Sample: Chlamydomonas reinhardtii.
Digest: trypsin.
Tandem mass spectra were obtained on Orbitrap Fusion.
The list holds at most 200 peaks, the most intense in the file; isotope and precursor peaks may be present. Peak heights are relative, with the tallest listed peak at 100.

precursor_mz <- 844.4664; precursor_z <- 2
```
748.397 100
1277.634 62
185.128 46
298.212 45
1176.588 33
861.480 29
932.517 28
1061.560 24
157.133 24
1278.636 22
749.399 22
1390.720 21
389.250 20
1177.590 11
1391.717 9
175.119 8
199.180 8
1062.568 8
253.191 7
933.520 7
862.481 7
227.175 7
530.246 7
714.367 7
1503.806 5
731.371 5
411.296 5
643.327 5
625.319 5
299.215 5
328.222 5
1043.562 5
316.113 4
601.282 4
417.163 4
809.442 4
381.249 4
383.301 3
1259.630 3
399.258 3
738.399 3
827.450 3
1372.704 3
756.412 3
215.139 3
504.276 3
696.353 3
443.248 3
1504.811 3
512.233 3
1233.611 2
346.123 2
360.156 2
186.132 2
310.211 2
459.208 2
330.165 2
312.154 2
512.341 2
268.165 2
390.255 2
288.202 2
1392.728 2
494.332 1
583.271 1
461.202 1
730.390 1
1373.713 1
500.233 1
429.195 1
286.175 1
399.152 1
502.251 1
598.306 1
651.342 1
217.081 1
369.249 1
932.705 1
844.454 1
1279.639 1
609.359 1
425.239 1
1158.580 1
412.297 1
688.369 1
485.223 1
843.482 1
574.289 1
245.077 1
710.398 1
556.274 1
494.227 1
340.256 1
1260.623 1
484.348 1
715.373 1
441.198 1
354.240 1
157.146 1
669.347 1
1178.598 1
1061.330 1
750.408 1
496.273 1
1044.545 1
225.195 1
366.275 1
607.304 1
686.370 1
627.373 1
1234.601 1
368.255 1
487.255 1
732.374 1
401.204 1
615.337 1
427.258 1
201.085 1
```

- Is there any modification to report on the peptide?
  None.

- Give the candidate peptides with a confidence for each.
  1. AILLTDEALPFDTLR (very strong)

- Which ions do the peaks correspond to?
  a2+ 157.133 | y1+ 175.119 | b2+ 185.128 | b2+ iso1 186.132 | internal IL-CO 199.180 | internal EA 201.085 | internal LT 215.139 | internal TD 217.081 | internal IL 227.175 | internal DE 245.077 | y2+ 288.202 | b3+ 298.212 | b3+ iso1 299.215 | internal LLT-H2O 310.211 | internal LTD-H2O 312.154 | internal DEA 316.113 | internal LLT 328.222 | internal LTD 330.165 | internal ILL 340.256 | internal TDE 346.123 | internal PFD 360.156 | a4+ 383.301 | y3+ 389.250 | y3+ iso1 390.255 | b4+ 411.296 | b4+ iso1 412.297 | internal TDEA 417.163 | internal DEAL 429.195 | internal LLTD 443.248 | internal LTDE 459.208 | internal PFDT 461.202 | a5+ 484.348 | b5-H2O+ 494.332 | y4+ 504.276 | b5+ 512.341 | internal PFDTL 574.289 | b6-H2O+ 609.359 | b6+ 627.373 | y5+ 651.342 | y6-H2O+ 730.390 | y6-NH3+ 731.371 | y6-NH3+ iso1 732.374 | b7-H2O+ 738.399 | y6+ 748.397 | y6+ iso1 749.399 | y6+ iso2 750.408 | b7+ 756.412 | b8-H2O+ 809.442 | b8+ 827.450 | y7+ 861.480 | y7+ iso1 862.481 | y8+ 932.517 | y8+ iso1 933.520 | y9+ 1061.560 | y9+ iso1 1062.568 | y10-H2O+ 1158.580 | y10+ 1176.588 | y10+ iso1 1177.590 | y10+ iso2 1178.598 | y11-H2O+ 1259.630 | y11-H2O+ iso1 1260.623 | y11+ 1277.634 | y11+ iso1 1278.636 | y11+ iso2 1279.639 | y12-H2O+ 1372.704 | y12-H2O+ iso1 1373.713 | y12+ 1390.720 | y12+ iso1 1391.717 | y12+ iso2 1392.728 | y13+ 1503.806 | y13+ iso1 1504.811

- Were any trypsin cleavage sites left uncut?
  No, none.

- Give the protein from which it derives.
  Flagellar associated protein (CHLRE_12g487700v5, A0A2K3D2B3), residues 287 to 301.